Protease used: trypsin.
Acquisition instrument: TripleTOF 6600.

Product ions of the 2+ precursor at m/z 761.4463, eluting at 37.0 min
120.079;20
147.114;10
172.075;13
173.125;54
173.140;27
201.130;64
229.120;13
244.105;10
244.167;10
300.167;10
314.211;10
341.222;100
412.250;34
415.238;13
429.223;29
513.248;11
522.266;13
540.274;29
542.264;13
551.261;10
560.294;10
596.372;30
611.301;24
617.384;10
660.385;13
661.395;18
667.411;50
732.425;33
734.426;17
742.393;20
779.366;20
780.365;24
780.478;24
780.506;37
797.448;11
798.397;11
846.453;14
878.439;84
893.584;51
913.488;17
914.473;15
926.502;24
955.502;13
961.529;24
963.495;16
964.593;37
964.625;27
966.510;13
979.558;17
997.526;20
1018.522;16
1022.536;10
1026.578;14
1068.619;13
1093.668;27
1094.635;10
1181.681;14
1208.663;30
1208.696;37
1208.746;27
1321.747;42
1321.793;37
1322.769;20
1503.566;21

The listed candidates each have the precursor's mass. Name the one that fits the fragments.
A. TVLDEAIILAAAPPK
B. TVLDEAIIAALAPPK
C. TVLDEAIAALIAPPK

Final answer: B, TVLDEAIIAALAPPK. Series b and y, matched ions: 15 for A, 17 for B and 14 for C.

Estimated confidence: 99%
Peak labels: 147.114 -> y1, 173.125 -> a2, 229.120 -> int(LD), 244.167 -> y2, 314.211 -> b3, 341.222 -> y3, 412.250 -> y4, 540.274 -> b5-H2O, 596.372 -> y6, 611.301 -> b6-H2O, 661.395 -> y13²⁺, 667.411 -> y7, 742.393 -> b7, 780.506 -> y8, 893.584 -> y9, 926.502 -> b9, 964.625 -> y10, 979.558 -> b10-H2O, 1093.668 -> y11, 1181.681 -> b12, 1208.696 -> y12, 1321.793 -> y13